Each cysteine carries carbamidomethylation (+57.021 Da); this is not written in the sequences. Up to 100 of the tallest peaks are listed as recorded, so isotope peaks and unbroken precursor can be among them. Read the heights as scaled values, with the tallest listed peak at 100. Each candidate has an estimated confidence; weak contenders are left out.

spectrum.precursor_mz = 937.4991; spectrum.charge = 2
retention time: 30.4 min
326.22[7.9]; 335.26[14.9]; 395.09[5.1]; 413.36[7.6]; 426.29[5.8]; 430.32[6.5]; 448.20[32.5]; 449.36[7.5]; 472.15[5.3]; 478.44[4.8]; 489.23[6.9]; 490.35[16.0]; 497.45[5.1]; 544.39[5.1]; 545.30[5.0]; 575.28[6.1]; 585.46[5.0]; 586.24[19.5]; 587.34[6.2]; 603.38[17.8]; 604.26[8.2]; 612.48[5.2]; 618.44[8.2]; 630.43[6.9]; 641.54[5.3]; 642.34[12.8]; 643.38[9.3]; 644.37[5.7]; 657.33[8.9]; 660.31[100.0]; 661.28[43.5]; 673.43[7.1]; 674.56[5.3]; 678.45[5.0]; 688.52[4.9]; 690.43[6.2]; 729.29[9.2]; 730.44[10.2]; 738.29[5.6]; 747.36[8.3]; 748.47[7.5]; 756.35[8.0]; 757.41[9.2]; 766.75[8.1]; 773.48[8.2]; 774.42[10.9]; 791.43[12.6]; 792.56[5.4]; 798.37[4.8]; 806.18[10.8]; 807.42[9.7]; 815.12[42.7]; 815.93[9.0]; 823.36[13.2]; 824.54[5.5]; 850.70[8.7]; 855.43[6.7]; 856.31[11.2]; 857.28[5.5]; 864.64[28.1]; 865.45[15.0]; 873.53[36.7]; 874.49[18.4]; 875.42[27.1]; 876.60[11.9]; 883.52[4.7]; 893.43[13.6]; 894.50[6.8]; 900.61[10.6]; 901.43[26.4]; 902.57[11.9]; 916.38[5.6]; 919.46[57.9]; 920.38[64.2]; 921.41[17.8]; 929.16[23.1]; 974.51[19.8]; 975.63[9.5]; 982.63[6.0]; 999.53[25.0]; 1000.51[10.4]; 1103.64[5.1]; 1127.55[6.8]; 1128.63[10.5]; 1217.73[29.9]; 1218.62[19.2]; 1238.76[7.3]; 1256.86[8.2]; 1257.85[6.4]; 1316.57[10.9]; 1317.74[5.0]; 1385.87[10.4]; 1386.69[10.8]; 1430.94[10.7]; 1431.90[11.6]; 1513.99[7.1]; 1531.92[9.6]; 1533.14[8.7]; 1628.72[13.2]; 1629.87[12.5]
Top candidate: KTITNVNEVKEEQDVK
How sure: confident, 99%
Close rivals: n/a
Elemental formula: C79H136N22O30 | Calculated mass: 1872.9793 Da | Precursor mass error: +2.3 ppm | Intensity explained: 31% | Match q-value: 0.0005 | Source protein: Putative Zn-dependent peptidase (HNR31_003375, A0A7V9Z9H2) | Residues: 240-255 | Organism: Thermaerobacillus caldiproteolyticus | Residues the ladder does not order: T2-N5, Q13-D14, V15-K16
Fragment assignments:
* 326.22 = b3-NH3
* 426.29 = b4-H2O
* 472.15 = y4-NH3
* 489.23 = y4
* 618.44 = y5
* 657.33 = b6
* 729.29 = y6-H2O
* 747.36 = y6
* 757.41 = b13++ or y13-H2O++
* 815.12 = b14++
* 864.64 = b15++ or y15-H2O++
* 873.53 = y15++
* 875.42 = y7
* 876.60 = y7 M+1
* 883.52 = b8-NH3
* 900.61 = b8
* 974.51 = y8
* 975.63 = y8 M+1
* 982.63 = b9-NH3
* 999.53 = b9
* 1000.51 = b9 M+1
* 1103.64 = y9
* 1127.55 = b10
* 1217.73 = y10
* 1218.62 = y10 M+1
* 1238.76 = b11-H2O
* 1316.57 = y11
* 1317.74 = y11 M+1
* 1628.72 = b14
* 1629.87 = b14 M+1

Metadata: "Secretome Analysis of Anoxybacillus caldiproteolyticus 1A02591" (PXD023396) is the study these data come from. Material from Thermaerobacillus caldiproteolyticus was analysed. Recorded for this sample: strain: 1A02591; material: culture supernatant (secretome); medium: casein medium (0.3% casein, 0.2% yeast extract, artificial seawater, pH 7.5); time: 12 h growth at 55°C; extract: TCA/acetone precipitated proteins, trypsin digest; genome: JAEILW000000000. Enzyme: trypsin. The instrument in this experiment was LTQ Orbitrap Elite; ions were fragmented by CID. Low-resolution MS/MS; allow 0.5 m/z on fragment masses.